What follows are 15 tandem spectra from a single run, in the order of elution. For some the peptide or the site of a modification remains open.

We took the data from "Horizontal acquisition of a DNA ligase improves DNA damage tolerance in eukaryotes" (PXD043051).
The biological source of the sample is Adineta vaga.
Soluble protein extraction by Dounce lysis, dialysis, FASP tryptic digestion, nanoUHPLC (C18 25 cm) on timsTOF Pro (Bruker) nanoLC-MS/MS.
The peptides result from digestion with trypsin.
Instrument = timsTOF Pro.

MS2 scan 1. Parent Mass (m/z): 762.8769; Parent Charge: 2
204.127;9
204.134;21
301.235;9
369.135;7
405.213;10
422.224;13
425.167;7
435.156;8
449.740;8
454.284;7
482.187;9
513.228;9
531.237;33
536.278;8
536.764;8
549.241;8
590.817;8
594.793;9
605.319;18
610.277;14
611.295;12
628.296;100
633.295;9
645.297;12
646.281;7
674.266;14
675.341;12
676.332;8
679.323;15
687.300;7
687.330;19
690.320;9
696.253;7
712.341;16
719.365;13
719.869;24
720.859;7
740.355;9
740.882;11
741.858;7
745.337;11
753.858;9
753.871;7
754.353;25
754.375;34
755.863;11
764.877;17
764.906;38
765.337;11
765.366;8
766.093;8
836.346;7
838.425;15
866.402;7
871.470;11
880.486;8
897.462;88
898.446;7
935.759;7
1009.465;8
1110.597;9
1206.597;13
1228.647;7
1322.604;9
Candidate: SPMSQRPLPPDDGK
Match confidence: high, 99%
Mass error: -0.6 ppm
Bond coverage: 7 of 13
Ion assignments:
y2 204.134
y5 531.237
y6 628.296
y8 838.425
y11++ 605.319
y13++ 719.365
b6 687.330
b8 897.462
b11 1206.597
y5-H2O 513.228
y6-H2O 610.277
b11-H2O++ 594.793
precursor-H2O++ 753.871
precursor-NH3++ 754.375
int(PPDD) 425.167
int(PPDDG) 482.187

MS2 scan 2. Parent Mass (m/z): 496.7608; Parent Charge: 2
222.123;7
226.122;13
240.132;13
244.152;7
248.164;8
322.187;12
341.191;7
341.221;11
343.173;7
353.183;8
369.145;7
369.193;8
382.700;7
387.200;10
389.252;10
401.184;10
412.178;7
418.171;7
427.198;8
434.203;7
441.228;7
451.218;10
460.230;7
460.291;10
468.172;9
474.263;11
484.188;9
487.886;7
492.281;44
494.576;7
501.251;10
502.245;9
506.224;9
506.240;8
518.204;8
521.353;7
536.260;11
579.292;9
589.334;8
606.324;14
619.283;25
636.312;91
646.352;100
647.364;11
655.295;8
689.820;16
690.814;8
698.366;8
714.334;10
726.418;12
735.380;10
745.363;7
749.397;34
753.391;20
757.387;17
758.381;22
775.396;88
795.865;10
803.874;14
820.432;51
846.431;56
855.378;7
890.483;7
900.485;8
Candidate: [Glu->pyro-Glu]-EKFNPFTK
Match confidence: low, 40%
Also possible: something else - low, 60%
Ion assignments:
y2 248.164
y4 492.281
y5 606.324
y6 753.391
b2 240.132
b3 387.200
b4 501.251
b6 745.363
b7 846.431
y4-H2O 474.263
y6-H2O 735.380
b2-H2O 222.123
b3-H2O 369.193
int(FNPF) 506.240

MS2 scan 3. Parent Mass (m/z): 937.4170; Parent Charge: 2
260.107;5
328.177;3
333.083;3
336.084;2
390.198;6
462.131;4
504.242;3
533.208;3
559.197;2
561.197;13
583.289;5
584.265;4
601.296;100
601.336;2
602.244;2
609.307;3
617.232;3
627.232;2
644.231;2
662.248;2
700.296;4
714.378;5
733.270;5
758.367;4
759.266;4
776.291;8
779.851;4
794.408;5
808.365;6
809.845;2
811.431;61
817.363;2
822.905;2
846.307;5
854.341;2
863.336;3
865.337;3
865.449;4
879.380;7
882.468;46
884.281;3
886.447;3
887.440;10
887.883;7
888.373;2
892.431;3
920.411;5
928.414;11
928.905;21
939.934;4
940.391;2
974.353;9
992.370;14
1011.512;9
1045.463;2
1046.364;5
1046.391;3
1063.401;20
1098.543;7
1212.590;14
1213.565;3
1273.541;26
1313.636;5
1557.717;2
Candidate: VCNDETNSEAPLPNDQK
Match confidence: high, 99%
Mass error: +1.9 ppm
Bond coverage: 12 of 16
Ion assignments:
y3 390.198
y4 504.242
y5 601.296
y6 714.378
y7 811.431
y8 882.468
y9 1011.512
y10 1098.543
y11 1212.590
y12 1313.636
y14 1557.717
y16++ 887.883
b5 561.197
b6 662.248
b7 776.291
b9 992.370
b10 1063.401
b12 1273.541
y5-H2O 583.289
y5-NH3 584.265
y7-NH3 794.408
y8-NH3 865.449
y16-NH3++ 879.380
b6-H2O 644.231
b7-NH3 759.266
b9-H2O 974.353
b10-NH3 1046.364
precursor-H2O++ 928.414
precursor-NH3++ 928.905
int(CNDE) 462.131

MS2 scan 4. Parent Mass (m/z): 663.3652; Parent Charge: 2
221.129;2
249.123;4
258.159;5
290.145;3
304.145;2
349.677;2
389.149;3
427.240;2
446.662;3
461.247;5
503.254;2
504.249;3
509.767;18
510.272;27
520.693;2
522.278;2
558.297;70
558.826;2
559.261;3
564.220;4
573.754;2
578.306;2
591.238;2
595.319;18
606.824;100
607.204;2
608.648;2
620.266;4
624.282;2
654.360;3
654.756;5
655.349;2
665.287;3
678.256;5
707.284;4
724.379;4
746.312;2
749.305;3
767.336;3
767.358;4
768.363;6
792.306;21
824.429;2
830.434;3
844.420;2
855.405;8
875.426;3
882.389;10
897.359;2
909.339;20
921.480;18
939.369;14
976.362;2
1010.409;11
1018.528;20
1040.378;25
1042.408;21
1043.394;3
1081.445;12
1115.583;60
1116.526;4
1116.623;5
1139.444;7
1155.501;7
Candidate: unidentified

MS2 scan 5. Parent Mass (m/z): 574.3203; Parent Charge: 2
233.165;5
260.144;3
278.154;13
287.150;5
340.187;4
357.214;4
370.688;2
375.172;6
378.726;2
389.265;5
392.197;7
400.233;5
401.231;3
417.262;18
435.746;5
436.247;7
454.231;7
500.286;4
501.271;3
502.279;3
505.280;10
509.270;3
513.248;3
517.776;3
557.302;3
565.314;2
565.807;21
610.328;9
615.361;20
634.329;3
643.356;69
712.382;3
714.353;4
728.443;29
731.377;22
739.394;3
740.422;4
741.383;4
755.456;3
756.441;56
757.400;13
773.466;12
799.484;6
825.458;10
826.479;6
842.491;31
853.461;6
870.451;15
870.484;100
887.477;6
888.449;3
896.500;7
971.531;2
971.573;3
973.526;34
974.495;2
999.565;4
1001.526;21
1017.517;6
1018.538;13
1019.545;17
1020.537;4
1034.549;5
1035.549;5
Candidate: not identified

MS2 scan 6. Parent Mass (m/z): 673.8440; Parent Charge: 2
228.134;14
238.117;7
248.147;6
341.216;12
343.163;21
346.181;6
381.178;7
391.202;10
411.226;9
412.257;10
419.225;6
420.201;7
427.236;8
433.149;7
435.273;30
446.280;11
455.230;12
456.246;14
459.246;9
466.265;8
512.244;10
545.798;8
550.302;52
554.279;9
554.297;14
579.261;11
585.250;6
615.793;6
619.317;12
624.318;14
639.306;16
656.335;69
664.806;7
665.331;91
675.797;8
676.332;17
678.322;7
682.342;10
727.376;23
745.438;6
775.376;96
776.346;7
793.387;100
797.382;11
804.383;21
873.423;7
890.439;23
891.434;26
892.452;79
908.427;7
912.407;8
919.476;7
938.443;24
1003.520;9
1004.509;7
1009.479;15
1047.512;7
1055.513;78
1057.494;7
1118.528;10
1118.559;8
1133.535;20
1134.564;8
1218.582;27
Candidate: KYYVQN[Deamidated]DIFR
Match confidence: high, 99%
Mass error: +5.0 ppm
Bond coverage: 7 of 9
Ion assignments:
y3 435.273
y4 550.302
y5 665.331
y6 793.387
y7 892.452
y8 1055.513
y9 1218.582
b3 455.230
b4 554.297
b6 797.382
b7 912.407
y6-H2O 775.376
y6-NH3 776.346
a3 427.236
int(VQ) 228.134
int(VQN[Deamidated]) 343.163

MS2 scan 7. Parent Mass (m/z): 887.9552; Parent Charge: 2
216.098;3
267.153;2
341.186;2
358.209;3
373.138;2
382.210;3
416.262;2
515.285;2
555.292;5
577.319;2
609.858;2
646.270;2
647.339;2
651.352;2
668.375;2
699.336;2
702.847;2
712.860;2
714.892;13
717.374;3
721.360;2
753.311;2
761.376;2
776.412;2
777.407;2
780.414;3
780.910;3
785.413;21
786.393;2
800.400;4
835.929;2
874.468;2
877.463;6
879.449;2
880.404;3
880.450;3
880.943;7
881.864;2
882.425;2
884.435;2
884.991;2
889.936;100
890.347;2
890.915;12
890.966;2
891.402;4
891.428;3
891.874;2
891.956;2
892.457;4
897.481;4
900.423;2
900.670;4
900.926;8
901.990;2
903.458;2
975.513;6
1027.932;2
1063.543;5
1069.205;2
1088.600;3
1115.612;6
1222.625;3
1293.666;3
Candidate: not identified

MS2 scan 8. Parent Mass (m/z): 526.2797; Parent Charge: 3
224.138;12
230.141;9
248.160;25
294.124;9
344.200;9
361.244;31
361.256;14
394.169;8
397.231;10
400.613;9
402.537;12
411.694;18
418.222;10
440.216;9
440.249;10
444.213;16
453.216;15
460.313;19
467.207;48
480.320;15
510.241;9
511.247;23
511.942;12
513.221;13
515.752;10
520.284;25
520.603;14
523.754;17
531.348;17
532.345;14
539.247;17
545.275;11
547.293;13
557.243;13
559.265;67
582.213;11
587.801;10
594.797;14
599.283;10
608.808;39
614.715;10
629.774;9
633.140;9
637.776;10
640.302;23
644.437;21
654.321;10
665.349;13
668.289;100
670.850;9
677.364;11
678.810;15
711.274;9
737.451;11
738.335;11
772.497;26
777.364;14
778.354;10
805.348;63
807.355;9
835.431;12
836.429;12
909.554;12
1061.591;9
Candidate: QLEDAE[Dehydrated]HQIAVLTK
Match confidence: low, 45%
Also possible: QLED[Dehydrated]AEHQIAVLTK - very low, 20%; QLE[Dehydrated]DAEHQIAVLTK - very low, 20%; something else - very low, 15%
Ion assignments for the leading candidate:
y2 248.160
y3 361.244
y4 460.313
y5 531.348
y6 644.437
y7 772.497
y8 909.554
b6 668.289
b7 805.348
b8++ 467.207
b9++ 523.754
b10++ 559.265
b11++ 608.808
b12++ 665.349
b2-H2O 224.138
b5-H2O 539.247
b7-H2O++ 394.169
precursor-H2O+++ 520.284
precursor-NH3+++ 520.603

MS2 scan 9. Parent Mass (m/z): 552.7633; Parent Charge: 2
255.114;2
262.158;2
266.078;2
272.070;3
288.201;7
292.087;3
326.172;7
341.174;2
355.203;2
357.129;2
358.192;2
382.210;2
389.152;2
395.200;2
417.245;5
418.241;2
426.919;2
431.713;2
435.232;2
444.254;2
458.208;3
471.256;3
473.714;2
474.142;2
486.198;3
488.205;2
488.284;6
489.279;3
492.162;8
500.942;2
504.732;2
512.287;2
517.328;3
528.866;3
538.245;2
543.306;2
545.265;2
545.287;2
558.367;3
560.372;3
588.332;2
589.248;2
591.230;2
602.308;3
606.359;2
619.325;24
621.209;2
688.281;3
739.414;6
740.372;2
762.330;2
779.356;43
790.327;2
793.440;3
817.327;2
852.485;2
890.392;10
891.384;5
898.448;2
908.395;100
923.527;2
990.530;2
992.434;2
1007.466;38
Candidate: PVEC[Carbamidomethyl]MAELR
Match confidence: high, 99%
Mass error: +1.5 ppm
Bond coverage: 7 of 8
Ion assignments:
y2 288.201
y3 417.245
y4 488.284
y5 619.325
y6 779.356
y7 908.395
y8 1007.466
b3 326.172
b4 486.198
b6 688.281
b7 817.327
y4-NH3 471.256
y6-NH3 762.330
y7-H2O 890.392
y7-NH3 891.384
a4 458.208
int(VEC[Carbamidomethyl]) 389.152
int(EC[Carbamidomethyl]MA) 492.162

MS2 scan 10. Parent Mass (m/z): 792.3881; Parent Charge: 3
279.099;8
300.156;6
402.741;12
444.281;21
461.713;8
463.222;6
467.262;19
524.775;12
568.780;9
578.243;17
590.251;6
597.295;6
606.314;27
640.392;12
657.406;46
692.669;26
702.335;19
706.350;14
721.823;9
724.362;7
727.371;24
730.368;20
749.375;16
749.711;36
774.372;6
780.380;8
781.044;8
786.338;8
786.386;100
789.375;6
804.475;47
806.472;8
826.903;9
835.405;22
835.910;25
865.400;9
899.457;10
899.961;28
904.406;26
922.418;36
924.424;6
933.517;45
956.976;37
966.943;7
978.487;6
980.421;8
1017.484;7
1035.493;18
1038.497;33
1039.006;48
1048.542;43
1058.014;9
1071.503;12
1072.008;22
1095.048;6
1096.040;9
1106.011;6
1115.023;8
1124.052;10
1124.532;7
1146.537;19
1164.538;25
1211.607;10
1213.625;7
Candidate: EGIYDKTDIEYDEFGR[Methyl]PVSK
Match confidence: medium, 65%
Also possible: something else - very low, 35%
Ion assignments:
y6 657.406
y7 804.475
y7++ 402.741
y8 933.517
y8++ 467.262
y9 1048.542
y9++ 524.775
y10 1211.607
y10++ 606.314
y12++ 727.371
y14++ 835.405
y15++ 899.457
y16++ 956.976
y17++ 1038.497
y17+++ 692.669
y18++ 1095.048
y18+++ 730.368
y19+++ 749.375
b3 300.156
b4 463.222
b5 578.243
b6 706.350
b8 922.418
b8++ 461.713
b9 1035.493
b10 1164.538
b12++ 721.823
b13++ 786.338
b18++ 1071.503
b19++ 1115.023
y10-H2O++ 597.295
y14-NH3++ 826.903
b7-H2O 789.375
b8-H2O 904.406
b9-H2O 1017.484
b10-H2O 1146.537
b19-H2O++ 1106.011
precursor-H2O+++ 786.386
int(YD) 279.099
y19+++ isotope 749.711
y14++ isotope 835.910
y17++ isotope 1039.006
b18++ isotope 1072.008

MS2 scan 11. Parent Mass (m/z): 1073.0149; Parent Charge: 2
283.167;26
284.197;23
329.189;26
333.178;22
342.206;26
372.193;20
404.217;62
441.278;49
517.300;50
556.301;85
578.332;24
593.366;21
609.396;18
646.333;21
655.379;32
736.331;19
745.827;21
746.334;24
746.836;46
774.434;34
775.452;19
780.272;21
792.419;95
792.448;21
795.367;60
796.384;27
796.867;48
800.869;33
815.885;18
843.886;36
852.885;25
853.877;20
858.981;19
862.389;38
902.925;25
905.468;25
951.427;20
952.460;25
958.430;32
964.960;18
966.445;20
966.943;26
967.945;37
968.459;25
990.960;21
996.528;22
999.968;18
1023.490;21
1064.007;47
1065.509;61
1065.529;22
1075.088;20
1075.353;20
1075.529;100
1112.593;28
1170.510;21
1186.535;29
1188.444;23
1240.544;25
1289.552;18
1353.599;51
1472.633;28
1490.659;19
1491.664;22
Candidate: unassigned

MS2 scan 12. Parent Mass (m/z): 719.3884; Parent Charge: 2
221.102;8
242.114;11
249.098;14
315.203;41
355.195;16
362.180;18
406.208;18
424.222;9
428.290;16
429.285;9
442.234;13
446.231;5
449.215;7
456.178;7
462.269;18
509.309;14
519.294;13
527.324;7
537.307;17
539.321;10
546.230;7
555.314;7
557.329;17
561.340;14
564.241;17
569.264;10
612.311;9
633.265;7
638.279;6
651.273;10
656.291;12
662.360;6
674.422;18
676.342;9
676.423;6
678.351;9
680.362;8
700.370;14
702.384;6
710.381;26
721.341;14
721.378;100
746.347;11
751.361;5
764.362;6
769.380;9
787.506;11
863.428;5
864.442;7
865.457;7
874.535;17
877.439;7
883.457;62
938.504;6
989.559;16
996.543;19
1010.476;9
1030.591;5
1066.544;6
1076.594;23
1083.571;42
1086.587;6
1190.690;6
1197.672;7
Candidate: ST[Dehydrated]AISLYYELPAK
Match confidence: low, 50%
Also possible: S[Dehydrated]TAISLYYELPAK - very low, 35%; something else - very low, 15%
Ion assignments for the leading candidate:
y3 315.203
y4 428.290
y5 557.329
y7 883.457
y8 996.543
y9 1083.571
b3 242.114
b4 355.195
b5 442.234
b6 555.314
b9 1010.476
y5-H2O 539.321
y6-H2O 702.384
y7-H2O 865.457
y9-NH3 1066.544
b5-H2O 424.222
b6-H2O 537.307
b7-H2O 700.370
b8-H2O 863.428
precursor-H2O++ 710.381
int(YYE) 456.178
int(LYYE) 569.264

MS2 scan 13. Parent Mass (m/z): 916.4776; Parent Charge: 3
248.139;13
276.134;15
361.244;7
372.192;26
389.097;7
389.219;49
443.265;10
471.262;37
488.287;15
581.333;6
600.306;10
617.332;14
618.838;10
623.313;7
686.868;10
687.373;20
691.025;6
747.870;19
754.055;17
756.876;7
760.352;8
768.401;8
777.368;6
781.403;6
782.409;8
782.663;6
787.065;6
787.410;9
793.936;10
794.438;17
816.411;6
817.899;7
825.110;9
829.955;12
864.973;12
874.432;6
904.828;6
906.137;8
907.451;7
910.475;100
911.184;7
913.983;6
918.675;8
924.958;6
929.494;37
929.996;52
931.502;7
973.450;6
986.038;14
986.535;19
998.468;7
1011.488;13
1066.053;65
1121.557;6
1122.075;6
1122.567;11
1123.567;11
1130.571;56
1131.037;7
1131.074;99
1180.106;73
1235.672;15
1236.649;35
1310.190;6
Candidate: none found

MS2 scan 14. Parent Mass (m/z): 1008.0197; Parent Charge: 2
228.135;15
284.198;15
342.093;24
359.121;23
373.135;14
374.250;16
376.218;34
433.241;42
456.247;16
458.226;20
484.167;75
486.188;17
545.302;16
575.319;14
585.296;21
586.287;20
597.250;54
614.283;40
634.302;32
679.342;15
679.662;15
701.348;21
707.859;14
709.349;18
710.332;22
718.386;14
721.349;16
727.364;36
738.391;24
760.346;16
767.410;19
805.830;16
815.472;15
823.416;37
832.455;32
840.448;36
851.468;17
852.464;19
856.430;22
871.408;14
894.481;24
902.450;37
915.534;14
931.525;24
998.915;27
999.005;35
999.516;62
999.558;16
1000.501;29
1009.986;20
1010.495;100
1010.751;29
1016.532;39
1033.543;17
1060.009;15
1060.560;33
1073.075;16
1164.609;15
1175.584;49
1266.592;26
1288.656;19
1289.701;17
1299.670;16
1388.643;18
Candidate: QN[Deamidated]DAALLIDEVQTGLGATGK
Match confidence: fairly high, 90%
Mass error: +1.5 ppm
Bond coverage: 9 of 19
Ion assignments:
y4 376.218
y5 433.241
y9 832.455
y10 931.525
y11 1060.560
y12 1175.584
y13 1288.656
b3 359.121
b6 614.283
b7 727.364
b8 840.448
b3-NH3 342.093
b5-NH3 484.167
b6-NH3 597.250
b7-H2O 709.349
b7-NH3 710.332
b8-NH3 823.416
a6 586.287
precursor-H2O++ 999.005
precursor-NH3++ 999.516
int(VQ) 228.135
int(N[Deamidated]DAA) 373.135
int(EVQT) 458.226

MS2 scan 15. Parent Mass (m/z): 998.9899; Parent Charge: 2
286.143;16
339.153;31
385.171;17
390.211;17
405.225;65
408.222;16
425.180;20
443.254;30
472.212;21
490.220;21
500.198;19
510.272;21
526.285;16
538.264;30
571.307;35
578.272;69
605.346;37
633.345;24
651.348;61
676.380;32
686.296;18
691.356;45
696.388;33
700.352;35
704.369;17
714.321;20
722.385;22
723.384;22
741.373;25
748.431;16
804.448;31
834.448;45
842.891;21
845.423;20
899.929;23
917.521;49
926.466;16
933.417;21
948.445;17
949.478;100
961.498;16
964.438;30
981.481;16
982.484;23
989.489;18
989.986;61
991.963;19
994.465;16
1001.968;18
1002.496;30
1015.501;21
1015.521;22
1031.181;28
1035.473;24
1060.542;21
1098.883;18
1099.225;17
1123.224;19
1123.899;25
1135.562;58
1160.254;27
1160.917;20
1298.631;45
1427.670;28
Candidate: EHASILAQMGFDGLFFGR with an M+1 precursor
Match confidence: medium, 70%
Also possible: something else - very low, 30%
Ion assignments:
y6 696.388
y9 1015.501
b4 425.180
b5 538.264
b6 651.348
b7 722.385
b9 981.481
b7-H2O 704.369
a5 510.272
precursor-H2O++ 989.489
precursor-NH3++ 989.986
int(DGL) 286.143
b7 isotope 723.384
b9 isotope 982.484